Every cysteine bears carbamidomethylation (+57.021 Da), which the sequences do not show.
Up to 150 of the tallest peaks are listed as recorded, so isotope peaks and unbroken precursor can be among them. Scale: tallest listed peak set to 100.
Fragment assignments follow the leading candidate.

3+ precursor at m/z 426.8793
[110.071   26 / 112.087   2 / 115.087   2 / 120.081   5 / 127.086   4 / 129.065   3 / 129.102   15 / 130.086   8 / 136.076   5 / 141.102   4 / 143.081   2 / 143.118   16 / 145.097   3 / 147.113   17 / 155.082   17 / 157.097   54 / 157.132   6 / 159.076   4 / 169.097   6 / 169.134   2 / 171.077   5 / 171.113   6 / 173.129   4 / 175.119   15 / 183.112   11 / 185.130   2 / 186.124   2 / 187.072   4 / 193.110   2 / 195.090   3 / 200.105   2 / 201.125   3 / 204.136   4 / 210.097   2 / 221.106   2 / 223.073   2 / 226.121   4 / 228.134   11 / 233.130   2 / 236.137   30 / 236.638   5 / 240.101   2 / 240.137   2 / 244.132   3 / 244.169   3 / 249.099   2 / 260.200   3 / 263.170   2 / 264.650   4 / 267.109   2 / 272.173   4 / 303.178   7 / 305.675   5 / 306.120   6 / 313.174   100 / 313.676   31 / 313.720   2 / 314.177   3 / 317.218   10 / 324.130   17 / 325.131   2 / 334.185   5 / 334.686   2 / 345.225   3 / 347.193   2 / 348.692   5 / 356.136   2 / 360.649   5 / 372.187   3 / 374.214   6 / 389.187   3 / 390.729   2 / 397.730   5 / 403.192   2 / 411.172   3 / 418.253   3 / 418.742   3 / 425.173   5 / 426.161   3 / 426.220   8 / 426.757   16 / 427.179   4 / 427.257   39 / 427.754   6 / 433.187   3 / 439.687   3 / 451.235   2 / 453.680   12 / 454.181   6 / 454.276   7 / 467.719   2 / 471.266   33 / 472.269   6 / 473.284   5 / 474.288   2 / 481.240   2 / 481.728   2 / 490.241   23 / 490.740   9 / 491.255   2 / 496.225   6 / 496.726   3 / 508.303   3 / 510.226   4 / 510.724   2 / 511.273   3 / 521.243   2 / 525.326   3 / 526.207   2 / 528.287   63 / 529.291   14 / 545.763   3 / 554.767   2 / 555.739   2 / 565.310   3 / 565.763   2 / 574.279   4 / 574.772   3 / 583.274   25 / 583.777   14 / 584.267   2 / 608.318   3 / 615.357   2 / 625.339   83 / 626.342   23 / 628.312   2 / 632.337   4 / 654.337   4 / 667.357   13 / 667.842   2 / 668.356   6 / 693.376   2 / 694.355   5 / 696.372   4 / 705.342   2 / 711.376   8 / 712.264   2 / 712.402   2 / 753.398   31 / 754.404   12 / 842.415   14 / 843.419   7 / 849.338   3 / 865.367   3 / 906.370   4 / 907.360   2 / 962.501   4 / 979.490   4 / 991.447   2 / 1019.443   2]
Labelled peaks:
110.071: immonium H
129.102: y1-H2O
130.086: y1-NH3
143.118: a2
147.113: y1
171.113: b2
260.200: y2
306.120: internal GEH-H2O
317.218: y3
324.130: internal GEH
325.131: internal GEH 13C
347.193: y6-H2O 2+
389.187: y10 3+
454.276: y4
481.240: y8-H2O 2+
481.728: y8-NH3 2+
490.241: y8 2+
490.740: y8 2+ 13C
510.226: b9 2+
510.724: b9 2+ 13C
526.207: internal EHMQ
545.763: y9-H2O 2+
554.767: y9 2+
565.310: y5-H2O
574.279: y10-H2O 2+
583.274: y10 2+
583.777: y10 2+ 13C
693.376: y6-H2O
694.355: y6-NH3
711.376: y6
842.415: y7
843.419: y7 13C
979.490: y8
991.447: a9
1019.443: b9
Candidates, best first:
- IGEHMQEHGIK - almost certain
Formula: C54H87N17O17S; Monoisotopic mass: 1277.6187 Da; Error: -2.0 ppm; Explained intensity: 23%; Cleavages seen: 9 of 10; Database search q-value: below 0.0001; Protein's organism: Bos taurus; Residues whose order the peaks leave open: Q6-E7

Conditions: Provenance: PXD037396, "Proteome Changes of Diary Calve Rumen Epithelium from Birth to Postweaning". The origin of the sample is Bos taurus. The sample: strain: Holstein; material: rumen epithelium. Digestion protease: trypsin. Fragment spectra were generated by HCD and measured on Q Exactive HF.